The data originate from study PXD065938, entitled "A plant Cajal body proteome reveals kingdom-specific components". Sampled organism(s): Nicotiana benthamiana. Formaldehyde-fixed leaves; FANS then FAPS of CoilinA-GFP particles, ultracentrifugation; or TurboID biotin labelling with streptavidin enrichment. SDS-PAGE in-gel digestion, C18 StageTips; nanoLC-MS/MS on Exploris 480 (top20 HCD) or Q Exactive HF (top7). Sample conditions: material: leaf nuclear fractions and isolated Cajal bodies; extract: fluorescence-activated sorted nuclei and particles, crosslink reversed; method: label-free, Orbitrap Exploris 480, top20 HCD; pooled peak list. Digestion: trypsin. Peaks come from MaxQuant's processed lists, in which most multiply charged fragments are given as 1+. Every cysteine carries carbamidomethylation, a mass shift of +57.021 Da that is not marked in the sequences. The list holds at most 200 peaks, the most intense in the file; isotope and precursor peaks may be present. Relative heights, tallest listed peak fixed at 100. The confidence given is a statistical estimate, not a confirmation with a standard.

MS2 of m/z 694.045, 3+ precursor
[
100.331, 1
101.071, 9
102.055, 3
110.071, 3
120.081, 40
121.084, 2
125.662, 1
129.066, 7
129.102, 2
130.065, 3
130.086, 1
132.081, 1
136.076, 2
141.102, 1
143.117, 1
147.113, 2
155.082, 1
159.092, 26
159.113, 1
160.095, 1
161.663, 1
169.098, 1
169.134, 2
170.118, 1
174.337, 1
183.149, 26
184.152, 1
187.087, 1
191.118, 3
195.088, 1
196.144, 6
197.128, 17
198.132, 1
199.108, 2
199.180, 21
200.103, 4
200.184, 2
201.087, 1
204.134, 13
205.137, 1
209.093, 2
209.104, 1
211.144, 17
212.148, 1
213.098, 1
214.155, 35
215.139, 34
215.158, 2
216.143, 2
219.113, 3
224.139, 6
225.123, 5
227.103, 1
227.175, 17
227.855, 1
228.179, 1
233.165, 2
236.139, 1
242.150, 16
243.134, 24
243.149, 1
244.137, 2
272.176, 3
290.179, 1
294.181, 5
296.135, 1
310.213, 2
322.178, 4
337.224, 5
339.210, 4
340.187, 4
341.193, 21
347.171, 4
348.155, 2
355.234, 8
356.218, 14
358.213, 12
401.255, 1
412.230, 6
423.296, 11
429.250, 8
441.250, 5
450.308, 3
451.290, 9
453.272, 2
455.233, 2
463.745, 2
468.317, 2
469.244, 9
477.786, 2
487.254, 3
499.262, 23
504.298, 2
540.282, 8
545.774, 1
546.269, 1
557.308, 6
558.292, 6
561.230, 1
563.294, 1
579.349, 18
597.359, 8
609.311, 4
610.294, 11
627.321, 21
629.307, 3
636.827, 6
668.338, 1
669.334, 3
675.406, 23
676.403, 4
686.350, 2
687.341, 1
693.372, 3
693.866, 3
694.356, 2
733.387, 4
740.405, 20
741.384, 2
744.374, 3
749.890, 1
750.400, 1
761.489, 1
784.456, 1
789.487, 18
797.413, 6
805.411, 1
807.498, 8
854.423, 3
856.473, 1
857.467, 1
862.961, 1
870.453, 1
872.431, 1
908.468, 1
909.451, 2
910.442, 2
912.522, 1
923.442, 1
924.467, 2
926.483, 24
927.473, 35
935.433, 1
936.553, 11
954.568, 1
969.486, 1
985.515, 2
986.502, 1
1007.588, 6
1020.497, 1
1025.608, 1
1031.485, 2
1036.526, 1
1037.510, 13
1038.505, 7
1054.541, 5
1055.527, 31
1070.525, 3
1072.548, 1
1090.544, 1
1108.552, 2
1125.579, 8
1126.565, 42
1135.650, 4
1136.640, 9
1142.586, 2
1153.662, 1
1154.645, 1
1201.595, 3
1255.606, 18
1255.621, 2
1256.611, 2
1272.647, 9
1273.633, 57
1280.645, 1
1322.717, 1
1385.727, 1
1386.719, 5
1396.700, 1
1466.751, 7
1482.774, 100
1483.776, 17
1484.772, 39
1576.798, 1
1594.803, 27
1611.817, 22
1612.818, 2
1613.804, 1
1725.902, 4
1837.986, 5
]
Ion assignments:
147.113  y1 +K
204.134  y2 +G
341.193  y3 +H
412.230  y4 +A
499.262  y5 +S
627.321  y6 +Q
740.405  y7 +I
926.483  y8 +W
463.745  y8++
1054.541  y9 +Q
1125.579  y10 +A
563.294  y10++
1272.647  y11 +F
636.827  y11++
1385.727  y12 +I
1482.774  y13 +P
1611.817  y14 +E
862.961  y15++ +I
1837.986  y16 +L
242.150  b2 +QI
355.234  b3 +L
468.317  b4 +I
597.359  b5 +E
807.498  b7 +PI
954.568  b8 +F
1025.608  b9 +A
1153.662  b10 +Q
129.102  y1-H2O
130.086  y1-NH3
609.311  y6-H2O
610.294  y6-NH3
908.468  y8-H2O
909.451  y8-NH3
455.233  y8-NH3++
1036.526  y9-H2O
1037.510  y9-NH3
1108.552  y10-NH3
1255.621  y11-NH3
733.387  y13-NH3++
1594.803  y14-NH3
797.413  y14-H2O++
224.139  b2-H2O
225.123  b2-NH3
337.224  b3-H2O
450.308  b4-H2O
451.290  b4-NH3
579.349  b5-H2O
789.487  b7-H2O
936.553  b8-H2O
1007.588  b9-H2O
1135.650  b10-H2O
1136.640  b10-NH3
1322.717  b11-NH3
101.071  a1
214.155  a2
183.149  internal PI-CO
191.118  internal FA-CO
195.088  internal HG
199.108  internal EP-CO
199.180  internal IL-CO
200.103  internal AQ
209.093  internal EP-H2O
209.104  internal AH
211.144  internal PI
215.139  internal IE-CO
219.113  internal FA
227.103  internal EP
227.175  internal IL
243.134  internal IE
296.135  internal SAH
322.178  internal IEP-H2O
340.187  internal IEP
347.171  internal FAQ
356.218  internal LIE
358.213  internal PIF
429.250  internal PIFA
453.272  internal LIEP
487.254  internal EPIF
557.308  internal PIFAQ
102.055  imm(E)
110.071  imm(H)
120.081  imm(F)
159.092  imm(W)
121.084  imm(F) isotope
160.095  imm(W) isotope
184.152  internal PI-CO isotope
200.184  internal IL-CO isotope
205.137  y2 isotope
212.148  internal PI isotope
215.158  a2 isotope
216.143  internal IE-CO isotope
228.179  internal IL isotope
244.137  internal IE isotope
1038.505  y9-NH3 isotope
1386.719  y12 isotope
1483.776  y13 isotope
1612.818  y14 isotope
Sequence: QILIEPIFAQWIQSAHGK with an M+1 precursor, probability 0.55 or QILIEPIFAQ(+0.98)WIQSAHGK, probability 0.35